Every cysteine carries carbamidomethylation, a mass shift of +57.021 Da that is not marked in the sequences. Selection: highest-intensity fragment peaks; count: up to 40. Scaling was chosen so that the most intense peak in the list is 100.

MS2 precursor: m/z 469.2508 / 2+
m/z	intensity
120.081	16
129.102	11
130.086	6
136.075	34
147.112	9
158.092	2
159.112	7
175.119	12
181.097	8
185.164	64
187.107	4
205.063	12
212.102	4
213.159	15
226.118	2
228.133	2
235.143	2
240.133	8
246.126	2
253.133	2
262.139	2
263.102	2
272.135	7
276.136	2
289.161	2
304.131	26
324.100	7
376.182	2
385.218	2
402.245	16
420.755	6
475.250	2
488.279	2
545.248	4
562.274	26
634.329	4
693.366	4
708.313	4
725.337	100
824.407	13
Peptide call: LVYCLNR
Confidence: 99%
Monoisotopic mass: 936.4851 Da; Precursor mass error: +2.1 ppm; Explained intensity: 68%; Backbone bonds with an ion: 6 of 6; Protein: Coatomer subunit alpha (COP1, P53622); Residues: 581-587; Neutral mass: 936.487 Da
Assignments: 175.119: y(1), 289.161: y(2), 402.245: y(3), 562.274: y(4), 725.337: y(5), 824.407: y(6), 213.159: b(2), 158.092: y(1)-NH3, 272.135: y(2)-NH3, 385.218: y(3)-NH3, 545.248: y(4)-NH3, 708.313: y(5)-NH3, 185.164: a(2), 228.133: int. LN, 324.100: int. YC, 136.075: Imm-Y

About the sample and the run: The sample was taken from Saccharomyces cerevisiae. Immunopurified OST complexes (Ost4-1D4 tag) digested by FASP with trypsin; for site occupancy, peptides deglycosylated with EndoH; C18 ZipTip desalting; nanoLC C18 on Q Exactive, HCD data-dependent MS/MS (400–2000 m/z for occupancy, 800–2000 m/z for glycoprofiling). Experimental condition: strain: BY4742 derivative; material: purified oligosaccharyltransferase complex; genotype: OST3 complex only (ost6 deletion, OST3 overexpression, OST4-1D4 tag); extract: tryptic peptides, EndoH deglycosylated. The digest was prepared with trypsin. Note that the data were acquired on Q Exactive with HCD fragmentation.